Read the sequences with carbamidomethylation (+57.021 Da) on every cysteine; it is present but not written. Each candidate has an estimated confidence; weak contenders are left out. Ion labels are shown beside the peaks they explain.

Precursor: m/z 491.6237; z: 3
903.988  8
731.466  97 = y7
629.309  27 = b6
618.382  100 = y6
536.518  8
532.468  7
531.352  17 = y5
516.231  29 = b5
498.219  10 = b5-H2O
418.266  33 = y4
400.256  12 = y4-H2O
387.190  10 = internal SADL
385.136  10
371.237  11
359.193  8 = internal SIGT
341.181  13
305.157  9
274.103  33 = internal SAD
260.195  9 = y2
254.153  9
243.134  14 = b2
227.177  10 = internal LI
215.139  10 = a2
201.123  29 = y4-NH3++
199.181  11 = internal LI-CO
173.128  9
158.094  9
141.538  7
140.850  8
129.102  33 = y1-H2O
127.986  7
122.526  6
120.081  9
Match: IESADLILSIGTLK
Certainty: 99%
Modified residues: none
Elemental formula: C66H117N15O22
Theoretical neutral mass: 1471.8498 Da
Explained intensity: 79%
Cleavages seen: 8 of 13
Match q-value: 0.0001
Source protein: Pyruvate decarboxylase (BJF96_g10023, A0A2J8D0J1)
Measured neutral mass: 1471.849 Da

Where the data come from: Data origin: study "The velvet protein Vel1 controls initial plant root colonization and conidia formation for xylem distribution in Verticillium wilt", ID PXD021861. Taxon: Verticillium dahliae JR2. The study characterises the four velvet proteins of the plant-pathogenic fungus Verticillium dahliae (Vel1, Vel2, Vel3, Vos1) in development, secondary metabolism and tomato infection. For the proteomics part, GFP-tagged velvet proteins were affinity-purified from vegetative mycelium with GFP-Trap beads and compared with free GFP and wild-type controls to find interaction partners. The sample: strain: JR2; material: mycelium; medium: potato dextrose medium; time: 72 h growth; extract: GFP-Trap affinity pull-down. Proteolysis: trypsin. Spectrometer: Q Exactive HF. Peaks come from MaxQuant's processed lists, in which most multiply charged fragments are given as 1+.